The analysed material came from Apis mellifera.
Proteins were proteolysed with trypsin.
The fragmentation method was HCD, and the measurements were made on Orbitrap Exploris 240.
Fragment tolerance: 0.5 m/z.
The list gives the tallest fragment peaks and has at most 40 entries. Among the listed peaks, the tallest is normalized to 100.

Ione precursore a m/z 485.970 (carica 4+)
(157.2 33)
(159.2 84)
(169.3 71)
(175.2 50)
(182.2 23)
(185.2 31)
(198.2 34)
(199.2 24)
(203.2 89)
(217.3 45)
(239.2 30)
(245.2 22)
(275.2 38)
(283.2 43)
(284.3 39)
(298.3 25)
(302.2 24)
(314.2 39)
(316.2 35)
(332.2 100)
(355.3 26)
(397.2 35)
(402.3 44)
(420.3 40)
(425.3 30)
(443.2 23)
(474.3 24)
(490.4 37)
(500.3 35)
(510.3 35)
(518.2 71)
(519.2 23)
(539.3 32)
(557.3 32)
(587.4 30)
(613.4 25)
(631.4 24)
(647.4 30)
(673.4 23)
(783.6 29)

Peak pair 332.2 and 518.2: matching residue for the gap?
The residue matching the gap of 186.0 is tryptophan (W), residue mass 186.1.

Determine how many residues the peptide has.
16 residues in total.

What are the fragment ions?
332.2 -> b(3), 203.2 -> b(2), 159.2 -> immonium W, 518.2 -> b(4), 175.2 -> a(2), 283.2 -> y(2), 420.3 -> y(3), 314.2 -> b(3)-H2O, 490.4 -> y(8)++, 510.3 -> b(9)++, 557.3 -> y(4), 587.4 -> b(15)+++, 613.4 -> b(5)-H2O, 631.4 -> b(5), 182.2 -> y(1), 519.2 -> b(4) isotope

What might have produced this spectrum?
SDEWILMSGDHIHHTY, 99%

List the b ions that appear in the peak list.
b2, b3, b4, b5, b9 and b15.

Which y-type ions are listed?
y1, y2, y3, y4 and y8.

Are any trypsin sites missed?
Zero missed sites.